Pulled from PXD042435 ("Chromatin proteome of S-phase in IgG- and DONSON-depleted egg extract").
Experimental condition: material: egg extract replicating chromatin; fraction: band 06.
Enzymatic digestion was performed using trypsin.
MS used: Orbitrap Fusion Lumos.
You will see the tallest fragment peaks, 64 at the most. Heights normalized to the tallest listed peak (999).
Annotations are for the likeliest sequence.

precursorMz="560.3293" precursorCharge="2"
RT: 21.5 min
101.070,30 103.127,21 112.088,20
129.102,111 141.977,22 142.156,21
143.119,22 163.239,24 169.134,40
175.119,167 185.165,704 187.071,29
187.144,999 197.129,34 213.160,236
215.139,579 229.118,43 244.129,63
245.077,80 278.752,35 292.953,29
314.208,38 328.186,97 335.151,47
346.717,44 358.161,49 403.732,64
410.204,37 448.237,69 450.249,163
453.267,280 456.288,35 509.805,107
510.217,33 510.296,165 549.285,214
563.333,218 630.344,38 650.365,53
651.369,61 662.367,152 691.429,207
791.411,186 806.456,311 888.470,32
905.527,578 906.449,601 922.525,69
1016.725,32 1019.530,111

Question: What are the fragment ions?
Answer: 101.070 = Imm-Q | 112.088 = Imm-R-NH3 | 175.119 = y1+ | 185.165 = IV-CO internal | 187.144 = a2+ | 197.129 = b2-H2O+ | 213.160 = IV internal | 215.139 = b2+ | 244.129 = DK internal | 314.208 = b3+ | 328.186 = IVD internal | 403.732 = y6++ | 450.249 = y3+ | 453.267 = y7++ | 456.288 = IVDK internal | 509.805 = y8++ | 563.333 = y4+ | 691.429 = y5+ | 806.456 = y6+ | 905.527 = y7+

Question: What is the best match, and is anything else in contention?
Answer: TIVDKLFQR
Confidence in the match: 0.99

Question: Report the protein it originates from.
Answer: Nuclear pore complex protein (nup107.S, A0A8J0UTW4), residues 334 to 342 (shared; other genes: 1).

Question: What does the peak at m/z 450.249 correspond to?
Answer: The signal at m/z 450.249 is annotated y3+: the last 3 residues (FQR), charge 1+.